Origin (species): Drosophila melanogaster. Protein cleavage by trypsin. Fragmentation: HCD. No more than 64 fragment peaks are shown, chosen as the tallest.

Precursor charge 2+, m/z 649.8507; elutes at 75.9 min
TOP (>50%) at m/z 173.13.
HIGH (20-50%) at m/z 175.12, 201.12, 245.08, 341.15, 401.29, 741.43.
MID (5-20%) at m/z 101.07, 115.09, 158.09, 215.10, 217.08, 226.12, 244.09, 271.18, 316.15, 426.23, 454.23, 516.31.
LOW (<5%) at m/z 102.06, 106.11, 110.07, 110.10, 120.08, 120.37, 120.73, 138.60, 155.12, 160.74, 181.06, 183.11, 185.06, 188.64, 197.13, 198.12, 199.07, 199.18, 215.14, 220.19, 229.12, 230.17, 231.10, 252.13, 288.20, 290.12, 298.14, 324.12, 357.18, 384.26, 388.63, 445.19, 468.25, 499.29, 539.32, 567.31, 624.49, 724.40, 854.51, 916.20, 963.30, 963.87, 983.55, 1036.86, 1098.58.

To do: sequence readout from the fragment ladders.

The neutral mass is 1297.687 Da for the 2+ precursor at m/z 649.8507.

For the y series, read from the C-terminus and start from water plus a proton (19.018):
y1 175.12: +156.10 = R
y2 288.20: +113.08 = L/I
y3 401.29: +113.09 = L/I
y4 516.31: +115.02 = D
y6 741.43: +225.12 = maybe P + Q; order not shown
y7 854.51: +113.08 = L/I
y8 983.55: +129.04 = E
y9 1098.58: +115.03 = D
MH+ exceeds the last y ion by 200.11, corresponding to maybe L/I + S, or T + V; order not shown

Series: b; read from: N-terminus; start: a proton (1.007):
b2 201.12: +200.11 = maybe L/I + S, or T + V; order not shown
b3 316.15: +115.03 = D
b4 445.19: +129.04 = E

From these steps alone: <200.11>DEL<225.12>DLLR. L = Leu or Ile.

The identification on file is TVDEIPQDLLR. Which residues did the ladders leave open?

TV weighs 200.116, for the gap of 200.11.
PQ weighs 225.111, for the gap of 225.12.
Its calculated mass is 1297.688 Da, and the precursor gives 1297.687.

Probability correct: 99%
Interpreted peaks:
101.07	imm(Q)
102.06	imm(E)
158.09	y1-NH3
173.13	a2
175.12	y1
183.11	b2-H2O
198.12	PQ-CO internal
201.12	b2
215.10	VD internal
217.08	DE-CO internal
226.12	PQ internal
229.12	DL internal
244.09	QD internal
245.08	DE internal
271.18	y2-NH3
288.20	y2
298.14	b3-H2O
316.15	b3
341.15	PQD internal
357.18	QDL internal
384.26	y3-NH3
401.29	y3
445.19	b4
454.23	IPQD internal
499.29	y4-NH3
516.31	y4
567.31	PQDLL internal
724.40	y6-NH3
741.43	y6
854.51	y7
983.55	y8
1098.58	y9